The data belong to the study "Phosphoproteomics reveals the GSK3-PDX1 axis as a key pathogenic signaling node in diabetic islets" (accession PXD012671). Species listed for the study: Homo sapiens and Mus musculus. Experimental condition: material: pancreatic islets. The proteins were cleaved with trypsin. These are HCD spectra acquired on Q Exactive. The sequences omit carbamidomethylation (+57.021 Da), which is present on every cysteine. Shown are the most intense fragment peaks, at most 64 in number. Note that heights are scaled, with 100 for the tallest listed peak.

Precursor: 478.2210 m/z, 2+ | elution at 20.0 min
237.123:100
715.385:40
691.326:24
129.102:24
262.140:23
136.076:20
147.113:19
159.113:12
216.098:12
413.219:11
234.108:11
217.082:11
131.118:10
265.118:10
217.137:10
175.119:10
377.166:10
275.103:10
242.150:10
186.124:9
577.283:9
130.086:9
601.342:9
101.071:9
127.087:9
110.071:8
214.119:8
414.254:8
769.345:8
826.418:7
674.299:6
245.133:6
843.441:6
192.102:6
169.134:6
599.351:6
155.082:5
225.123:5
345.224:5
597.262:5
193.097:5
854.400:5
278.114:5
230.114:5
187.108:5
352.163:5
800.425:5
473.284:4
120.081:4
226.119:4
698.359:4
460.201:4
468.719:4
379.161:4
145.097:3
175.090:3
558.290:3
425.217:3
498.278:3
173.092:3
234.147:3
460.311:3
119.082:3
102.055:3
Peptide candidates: {"TYNVTDDK": 0.99}
Chemical formula: C40H62N10O17
Share of listed intensity explained: 42%
Cleavages seen: 5 of 7
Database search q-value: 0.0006
Species: Homo sapiens
Precursor neutral mass: 954.427 Da
Residues the ladder does not order: T1-Y2, V4-T5
Peak labels:
129.102  y1-H2O
130.086  y1-NH3
136.076  imm Y
147.113  y1
237.123  a2
262.140  y2
265.118  b2
377.166  y3
379.161  b3
460.201  y4-H2O
577.283  y5
674.299  y6-NH3
691.326  y6
Probable co-eluting peptide: IQNGAQGIR (2+, m/z 478.77): y1 175.119, b2 242.150, y3 345.224, y4 473.284, y6 601.342, y7 715.385, y8 843.441